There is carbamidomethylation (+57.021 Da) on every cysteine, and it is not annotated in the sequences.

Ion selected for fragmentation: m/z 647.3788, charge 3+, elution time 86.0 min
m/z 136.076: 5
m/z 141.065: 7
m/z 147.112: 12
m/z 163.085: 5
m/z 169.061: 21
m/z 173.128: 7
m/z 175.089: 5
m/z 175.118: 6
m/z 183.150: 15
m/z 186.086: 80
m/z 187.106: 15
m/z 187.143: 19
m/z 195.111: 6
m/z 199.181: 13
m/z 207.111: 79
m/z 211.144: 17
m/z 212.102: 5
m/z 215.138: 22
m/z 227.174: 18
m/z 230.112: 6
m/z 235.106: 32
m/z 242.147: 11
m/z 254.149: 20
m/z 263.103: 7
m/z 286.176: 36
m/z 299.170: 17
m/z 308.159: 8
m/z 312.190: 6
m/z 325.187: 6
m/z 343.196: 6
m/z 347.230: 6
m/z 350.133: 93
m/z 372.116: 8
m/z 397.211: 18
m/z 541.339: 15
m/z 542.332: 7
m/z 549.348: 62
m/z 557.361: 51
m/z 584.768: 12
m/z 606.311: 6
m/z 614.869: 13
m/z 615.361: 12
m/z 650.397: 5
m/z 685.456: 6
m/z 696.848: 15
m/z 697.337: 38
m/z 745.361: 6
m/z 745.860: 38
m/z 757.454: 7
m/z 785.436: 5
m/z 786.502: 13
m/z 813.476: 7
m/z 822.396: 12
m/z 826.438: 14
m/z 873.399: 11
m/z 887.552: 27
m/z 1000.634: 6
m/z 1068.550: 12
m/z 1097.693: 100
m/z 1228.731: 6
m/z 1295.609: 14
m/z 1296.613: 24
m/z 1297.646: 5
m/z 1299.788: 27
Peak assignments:
- y1, 147.112
- b2-NH3, 169.061
- b2, 186.086
- int. TIA, 286.176
- b3, 299.170
- int. PLT, 312.190
- int. IQT-H2O, 325.187
- int. IQT, 343.196
- y3, 347.230
- y10^2, 549.348
- y5, 557.361
- y11^2, 614.869
- y12^2, 650.397
- y6, 685.456
- y14^2, 757.454
- y7, 786.502
- y8, 887.552
- y9, 1000.634
- y10, 1097.693
- y11, 1228.731
- y12, 1299.788
Top hit: ANIQTIAMPLTTKPLSLK
How sure: confident
Mods: none | Calculated monoisotopic mass: 1939.1176 Da | Precursor error: -1.6 ppm | Bonds covered: 13 of 17 | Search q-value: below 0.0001 | Protein's organism: Saccharomyces cerevisiae | Measured neutral mass: 1939.115 Da

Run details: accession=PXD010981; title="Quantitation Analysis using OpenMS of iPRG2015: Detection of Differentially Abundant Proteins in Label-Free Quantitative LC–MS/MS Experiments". In terms of species, the sample is from Saccharomyces cerevisiae. The sample: strain: S288c (ATCC 204508); material: tryptic digest of whole cells with spiked-in protein digests; spike-in mixture: sample 1. The sample was digested using trypsin. MS/MS on Q Exactive, fragmentation by HCD.